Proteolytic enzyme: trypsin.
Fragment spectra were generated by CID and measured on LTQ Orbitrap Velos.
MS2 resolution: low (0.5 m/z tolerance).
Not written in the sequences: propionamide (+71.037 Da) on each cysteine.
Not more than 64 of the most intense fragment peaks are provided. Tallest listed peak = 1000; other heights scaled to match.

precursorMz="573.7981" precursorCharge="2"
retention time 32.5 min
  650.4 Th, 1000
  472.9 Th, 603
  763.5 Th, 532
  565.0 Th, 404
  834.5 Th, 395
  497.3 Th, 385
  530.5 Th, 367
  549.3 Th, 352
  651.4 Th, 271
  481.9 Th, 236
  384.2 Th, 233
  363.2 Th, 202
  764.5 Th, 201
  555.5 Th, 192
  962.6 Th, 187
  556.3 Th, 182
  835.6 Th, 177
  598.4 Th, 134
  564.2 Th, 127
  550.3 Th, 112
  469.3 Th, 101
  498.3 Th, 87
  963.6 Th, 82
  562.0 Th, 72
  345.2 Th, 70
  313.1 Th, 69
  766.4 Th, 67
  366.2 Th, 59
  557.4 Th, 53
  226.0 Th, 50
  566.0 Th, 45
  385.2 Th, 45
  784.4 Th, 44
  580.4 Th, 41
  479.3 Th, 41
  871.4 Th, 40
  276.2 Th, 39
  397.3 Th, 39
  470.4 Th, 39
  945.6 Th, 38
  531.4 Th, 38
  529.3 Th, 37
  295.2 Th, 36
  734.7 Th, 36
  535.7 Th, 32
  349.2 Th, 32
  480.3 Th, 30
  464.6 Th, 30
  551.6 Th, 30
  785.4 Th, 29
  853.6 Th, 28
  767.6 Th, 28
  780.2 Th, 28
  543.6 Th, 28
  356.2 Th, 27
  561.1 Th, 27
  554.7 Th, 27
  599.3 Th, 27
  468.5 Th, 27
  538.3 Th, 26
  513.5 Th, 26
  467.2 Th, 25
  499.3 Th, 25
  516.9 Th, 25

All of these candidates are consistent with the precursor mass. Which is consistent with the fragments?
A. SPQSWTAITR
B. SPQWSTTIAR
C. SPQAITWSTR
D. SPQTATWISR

C; SPQAITWSTR. Number of matched b and y ions: 8 for A, 7 for B, 15 for C and 6 for D.

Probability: 0.99
Ion assignments: [(276.2, "y2"), (295.2, "b3-H2O"), (313.1, "b3"), (345.2, "y3-H2O"), (356.2, "a4"), (363.2, "y3"), (366.2, "b4-H2O"), (384.2, "b4"), (385.2, "b4 M+1"), (469.3, "a5"), (472.9, "y8-H2O++"), (479.3, "b5-H2O"), (481.9, "y8++"), (497.3, "b5"), (498.3, "b5 M+1"), (530.5, "y9++"), (549.3, "y4"), (550.3, "y4 M+1"), (565.0, "precursor-H2O++"), (580.4, "b6-H2O"), (598.4, "b6"), (599.3, "b6 M+1"), (650.4, "y5"), (651.4, "y5 M+1"), (763.5, "y6"), (764.5, "y6 M+1"), (766.4, "b7-H2O"), (767.6, "b7-H2O M+1"), (784.4, "b7"), (834.5, "y7"), (835.6, "y7 M+1"), (871.4, "b8"), (945.6, "y8-NH3"), (962.6, "y8"), (963.6, "y8 M+1")]